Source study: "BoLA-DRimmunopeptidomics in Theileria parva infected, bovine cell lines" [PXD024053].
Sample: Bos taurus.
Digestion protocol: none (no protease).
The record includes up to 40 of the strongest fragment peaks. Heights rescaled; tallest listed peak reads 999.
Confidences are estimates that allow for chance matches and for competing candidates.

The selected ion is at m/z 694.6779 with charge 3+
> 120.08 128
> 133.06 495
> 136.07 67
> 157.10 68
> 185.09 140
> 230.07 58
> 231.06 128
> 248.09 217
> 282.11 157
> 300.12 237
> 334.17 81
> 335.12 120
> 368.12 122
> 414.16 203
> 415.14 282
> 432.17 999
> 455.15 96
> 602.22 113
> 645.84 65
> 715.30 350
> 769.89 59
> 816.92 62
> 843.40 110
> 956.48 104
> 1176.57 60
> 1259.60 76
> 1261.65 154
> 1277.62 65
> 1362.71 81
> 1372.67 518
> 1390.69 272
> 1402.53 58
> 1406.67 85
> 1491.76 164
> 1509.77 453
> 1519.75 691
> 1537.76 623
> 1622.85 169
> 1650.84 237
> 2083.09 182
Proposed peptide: DDHSFLKIGYLTFLPSDN (0.99)
Theoretical neutral mass: 2081.0106 Da; Mass error: +0.6 ppm; Intensity explained: 88%; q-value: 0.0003
Assigned peaks:
- immonium F, 120.08
- y1, 133.06
- immonium Y, 136.07
- PS-CO internal, 157.10
- PS internal, 185.09
- y2-H2O, 230.07
- b2, 231.06
- y2, 248.09
- PSD-H2O internal, 282.11
- PSD internal, 300.12
- IGY internal, 334.17
- y3, 335.12
- b3, 368.12
- y4-H2O, 414.16
- y4-NH3, 415.14
- y4, 432.17
- b4, 455.15
- b5, 602.22
- b6, 715.30
- b14-H2O++, 816.92
- b7, 843.40
- b8, 956.48
- b10, 1176.57
- b12-H2O, 1372.67
- b12, 1390.69
- a13, 1509.77
- b13-H2O, 1519.75
- b13, 1537.76
- a14, 1622.85
- b14, 1650.84